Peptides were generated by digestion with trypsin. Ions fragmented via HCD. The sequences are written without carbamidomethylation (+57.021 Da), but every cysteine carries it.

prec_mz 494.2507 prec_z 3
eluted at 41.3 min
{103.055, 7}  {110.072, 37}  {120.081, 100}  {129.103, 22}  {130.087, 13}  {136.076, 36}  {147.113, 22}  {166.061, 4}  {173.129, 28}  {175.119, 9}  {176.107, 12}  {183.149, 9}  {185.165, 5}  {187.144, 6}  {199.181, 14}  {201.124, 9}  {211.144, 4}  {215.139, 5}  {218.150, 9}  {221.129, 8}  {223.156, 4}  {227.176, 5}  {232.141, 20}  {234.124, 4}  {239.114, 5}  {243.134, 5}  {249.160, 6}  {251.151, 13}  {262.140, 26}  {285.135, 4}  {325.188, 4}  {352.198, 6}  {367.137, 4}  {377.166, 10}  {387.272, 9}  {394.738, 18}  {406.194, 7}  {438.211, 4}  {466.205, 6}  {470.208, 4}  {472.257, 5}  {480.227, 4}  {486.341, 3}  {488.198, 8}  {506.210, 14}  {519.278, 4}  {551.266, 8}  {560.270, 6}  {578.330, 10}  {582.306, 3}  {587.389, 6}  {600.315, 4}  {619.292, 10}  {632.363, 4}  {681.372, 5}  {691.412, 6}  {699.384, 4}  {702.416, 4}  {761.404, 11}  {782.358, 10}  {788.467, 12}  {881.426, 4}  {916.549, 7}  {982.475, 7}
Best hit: FTLHTVYIEDDK
Reliability: 99%
Chemical formula: C68H101N15O22 | Monoisotopic mass: 1479.7246 Da | Precursor mass error: +3.9 ppm | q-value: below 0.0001 | Neutral mass: 1479.730 Da
Marked peaks: 110.072 imm(H) | 120.081 imm(F) | 129.103 y1-H2O | 130.087 y1-NH3 | 136.076 imm(Y) | 147.113 y1 | 173.129 internal TV-CO | 187.144 internal TL-CO | 201.124 internal TV | 215.139 internal TL | 221.129 a2 | 223.156 internal LH-CO | 239.114 internal HT | 243.134 internal IE | 251.151 internal LH | 262.140 y2 | 352.198 internal TLH | 377.166 y3 | 488.198 y4-H2O | 506.210 y4 | 551.266 y9-H2O++ | 560.270 y9++ | 582.306 b5-H2O | 600.315 b5 | 619.292 y5 | 681.372 b6-H2O | 699.384 b6 | 782.358 y6 | 881.426 y7 | 982.475 y8